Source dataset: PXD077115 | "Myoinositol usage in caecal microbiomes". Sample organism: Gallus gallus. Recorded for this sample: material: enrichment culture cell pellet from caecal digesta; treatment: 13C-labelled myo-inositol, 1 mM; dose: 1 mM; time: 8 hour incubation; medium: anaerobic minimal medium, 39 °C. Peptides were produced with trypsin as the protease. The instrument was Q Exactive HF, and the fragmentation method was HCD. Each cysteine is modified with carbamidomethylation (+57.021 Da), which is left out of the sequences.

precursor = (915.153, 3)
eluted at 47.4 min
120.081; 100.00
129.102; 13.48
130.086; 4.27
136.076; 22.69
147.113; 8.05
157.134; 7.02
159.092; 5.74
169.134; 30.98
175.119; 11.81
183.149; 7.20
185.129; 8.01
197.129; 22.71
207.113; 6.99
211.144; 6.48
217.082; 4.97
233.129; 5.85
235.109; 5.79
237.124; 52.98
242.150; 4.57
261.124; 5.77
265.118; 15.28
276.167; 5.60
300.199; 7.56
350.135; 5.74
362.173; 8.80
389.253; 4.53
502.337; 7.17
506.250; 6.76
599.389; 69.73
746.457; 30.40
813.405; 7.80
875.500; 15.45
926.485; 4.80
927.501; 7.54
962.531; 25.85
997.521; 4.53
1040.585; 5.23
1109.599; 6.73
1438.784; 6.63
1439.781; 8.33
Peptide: LASDFLQQPM[+15.9949]TLTQLLSHGSIWLK
Confidence: about even
Runners-up: none
Neutral mass: 2742.437 Da
Fragment annotation:
m/z 120.081: imm F
m/z 129.102: y1-H2O
m/z 130.086: y1-NH3
m/z 147.113: y1
m/z 157.134: a2
m/z 159.092: imm W
m/z 185.129: b2
m/z 350.135: internal-SDF
m/z 362.173: internal-M[+15.9949]TL
m/z 927.501: y8
m/z 1040.585: y9